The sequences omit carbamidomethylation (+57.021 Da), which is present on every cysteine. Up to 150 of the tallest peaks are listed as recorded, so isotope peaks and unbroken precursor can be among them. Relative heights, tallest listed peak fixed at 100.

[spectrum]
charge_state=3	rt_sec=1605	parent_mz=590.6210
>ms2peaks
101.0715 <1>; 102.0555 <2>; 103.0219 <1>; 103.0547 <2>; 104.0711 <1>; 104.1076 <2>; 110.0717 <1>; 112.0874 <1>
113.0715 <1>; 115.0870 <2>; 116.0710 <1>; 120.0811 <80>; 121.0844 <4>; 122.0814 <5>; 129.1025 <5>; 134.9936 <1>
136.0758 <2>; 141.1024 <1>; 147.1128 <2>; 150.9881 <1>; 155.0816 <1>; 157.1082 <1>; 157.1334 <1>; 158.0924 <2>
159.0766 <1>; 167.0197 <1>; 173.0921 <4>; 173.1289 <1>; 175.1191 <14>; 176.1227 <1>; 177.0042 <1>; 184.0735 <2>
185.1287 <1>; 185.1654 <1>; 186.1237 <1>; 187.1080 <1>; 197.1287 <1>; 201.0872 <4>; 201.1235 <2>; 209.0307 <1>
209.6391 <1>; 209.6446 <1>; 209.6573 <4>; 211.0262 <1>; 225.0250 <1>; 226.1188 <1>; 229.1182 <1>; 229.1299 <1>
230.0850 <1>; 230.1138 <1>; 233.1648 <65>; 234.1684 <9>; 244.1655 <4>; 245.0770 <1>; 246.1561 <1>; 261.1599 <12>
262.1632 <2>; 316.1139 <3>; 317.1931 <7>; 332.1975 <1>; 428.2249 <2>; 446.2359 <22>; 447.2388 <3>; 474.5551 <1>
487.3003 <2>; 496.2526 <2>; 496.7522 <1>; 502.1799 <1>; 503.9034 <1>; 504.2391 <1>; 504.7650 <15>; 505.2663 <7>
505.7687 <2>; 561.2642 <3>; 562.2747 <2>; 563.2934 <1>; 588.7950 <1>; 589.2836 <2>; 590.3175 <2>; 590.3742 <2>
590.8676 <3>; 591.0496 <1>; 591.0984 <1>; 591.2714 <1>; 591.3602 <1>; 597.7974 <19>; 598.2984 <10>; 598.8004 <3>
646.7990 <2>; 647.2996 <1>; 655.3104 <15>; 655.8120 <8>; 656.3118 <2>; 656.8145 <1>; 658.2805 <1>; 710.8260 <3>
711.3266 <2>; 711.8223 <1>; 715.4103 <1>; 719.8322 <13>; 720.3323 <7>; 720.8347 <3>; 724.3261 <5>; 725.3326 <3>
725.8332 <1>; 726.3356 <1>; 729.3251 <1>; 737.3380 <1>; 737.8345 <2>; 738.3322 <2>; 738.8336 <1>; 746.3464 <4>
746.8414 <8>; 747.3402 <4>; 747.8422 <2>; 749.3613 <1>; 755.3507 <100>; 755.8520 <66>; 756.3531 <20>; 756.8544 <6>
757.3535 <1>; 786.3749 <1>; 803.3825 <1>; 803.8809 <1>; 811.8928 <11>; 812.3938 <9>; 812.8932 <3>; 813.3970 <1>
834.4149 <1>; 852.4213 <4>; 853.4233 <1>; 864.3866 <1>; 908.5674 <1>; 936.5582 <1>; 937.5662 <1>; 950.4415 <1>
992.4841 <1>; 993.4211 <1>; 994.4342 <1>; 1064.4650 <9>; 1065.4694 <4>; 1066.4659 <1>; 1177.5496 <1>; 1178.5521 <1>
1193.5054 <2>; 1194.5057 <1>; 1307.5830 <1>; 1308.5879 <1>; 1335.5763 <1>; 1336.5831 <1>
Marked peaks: 175.1191: y1 +R, 246.1561: y2 +A, 317.1931: y3 +A, 446.2359: y4 +E, 561.2642: y5 +D, 724.3261: y6 +Y, 852.4213: y7 +K, 504.7650: y8^2 +R, 562.2747: y9^2 +D, 597.7974: y10^2 +A, 655.3104: y11^2 +D, 719.8322: y12^2 +E, 755.3507: y13^2 +A, 503.9034: y13^3, 811.8928: y14^2 +I, 261.1599: b2 +FI, 332.1975: b3 +A, 157.1082: y1-H2O, 158.0924: y1-NH3, 229.1299: y2-NH3, 428.2249: y4-H2O, 834.4149: y7-H2O, 496.2526: y8-NH3^2, 1177.5496: y10-NH3, 588.7950: y10-H2O^2, 646.7990: y11-NH3^2, 710.8260: y12-H2O^2, 746.3464: y13-H2O^2, 746.8414: y13-NH3^2, 803.3825: y14-NH3^2, 1307.5830: b11-NH3, 233.1648: a2, 157.1334: int IA-CO, 173.0921: int AE-CO, 185.1287: int IA, 201.0872: int AE, 245.0770: int ED, 316.1139: int AED, 563.2934: int DRKY, 102.0555: E immonium, 112.0874: R-NH3 immonium, 120.0811: F immonium, 136.0758: Y immonium, 121.0844: F immonium iso1, 176.1227: y1 iso1, 234.1684: a2 iso1, 262.1632: b2 iso1, 447.2388: y4 iso1, 496.7522: y8-NH3^2 iso1, 504.2391: y13^3 iso1, 505.2663: y8^2 iso1, 505.7687: y8^2 iso2, 598.2984: y10^2 iso1, 598.8004: y10^2 iso2, 647.2996: y11-NH3^2 iso1, 655.8120: y11^2 iso1, 656.3118: y11^2 iso2, 656.8145: y11^2 iso3, 711.3266: y12-H2O^2 iso1, 711.8223: y12-H2O^2 iso2, 720.3323: y12^2 iso1, 720.8347: y12^2 iso2, 725.3326: y6 iso1, 726.3356: y6 iso2, 747.3402: y13-NH3^2 iso1, 747.8422: y13-NH3^2 iso2, 755.8520: y13^2 iso1, 756.3531: y13^2 iso2, 756.8544: y13^2 iso3, 803.8809: y14-NH3^2 iso1, 812.3938: y14^2 iso1, 812.8932: y14^2 iso2, 813.3970: y14^2 iso3, 853.4233: y7 iso1, 1178.5521: y10-NH3 iso1, 1308.5879: b11-NH3 iso1
Potential peptides: {"FIAEDADRKYDEAAR": "99%"}
Elemental formula: C76H116N22O27 | Mass error: +1.8 ppm | Explained intensity: 85% | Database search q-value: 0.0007 | Measured neutral mass: 1768.841 Da | Residues whose order the peaks leave open: none

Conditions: organism=Macrostomum lignano. The sample: strain: DV1. Cleavage enzyme: trypsin. Spectra were recorded on Q Exactive using HCD fragmentation.